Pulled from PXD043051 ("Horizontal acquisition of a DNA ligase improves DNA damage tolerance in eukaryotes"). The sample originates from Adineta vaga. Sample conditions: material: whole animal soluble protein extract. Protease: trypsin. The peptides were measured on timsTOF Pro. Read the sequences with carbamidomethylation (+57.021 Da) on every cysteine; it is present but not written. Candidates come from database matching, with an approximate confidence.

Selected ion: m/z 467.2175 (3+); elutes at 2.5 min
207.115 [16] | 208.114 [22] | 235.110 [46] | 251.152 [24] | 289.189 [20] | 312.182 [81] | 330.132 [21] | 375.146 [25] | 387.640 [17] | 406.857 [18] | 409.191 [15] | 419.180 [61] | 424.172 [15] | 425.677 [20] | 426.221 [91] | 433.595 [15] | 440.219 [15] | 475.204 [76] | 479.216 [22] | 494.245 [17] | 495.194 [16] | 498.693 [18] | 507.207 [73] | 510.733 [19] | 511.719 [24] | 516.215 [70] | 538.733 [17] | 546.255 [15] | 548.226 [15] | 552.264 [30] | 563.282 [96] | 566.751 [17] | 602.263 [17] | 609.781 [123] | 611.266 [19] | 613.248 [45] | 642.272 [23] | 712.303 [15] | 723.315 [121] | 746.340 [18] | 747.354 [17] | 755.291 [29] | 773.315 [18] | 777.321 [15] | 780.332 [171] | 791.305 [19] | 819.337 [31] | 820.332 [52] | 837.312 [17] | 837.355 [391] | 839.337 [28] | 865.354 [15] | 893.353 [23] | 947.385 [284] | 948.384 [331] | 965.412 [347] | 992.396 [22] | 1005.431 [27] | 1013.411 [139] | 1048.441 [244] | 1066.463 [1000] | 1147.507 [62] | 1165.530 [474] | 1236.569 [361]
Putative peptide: YAVTQGGCHNHR
ID confidence: 0.99
Other possibilities: none
Monoisotopic mass: 1398.6211 Da; Intensity explained: 74%; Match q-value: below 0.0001; Neutral mass: 1398.631 Da
Explained peaks:
207.12	a2
235.11	b2
312.18	y2
409.19	y3-NH3
419.18	y7++
426.22	y3
546.26	b5-NH3
563.28	b5
609.78	y11-H2O++
723.32	y5
780.33	y6
819.34	b8-H2O
820.33	b8-NH3
837.36	b8
948.38	y8-NH3
965.41	y8
1048.44	y9-H2O
1066.46	y9
1147.51	y10-H2O
1165.53	y10
1236.57	y11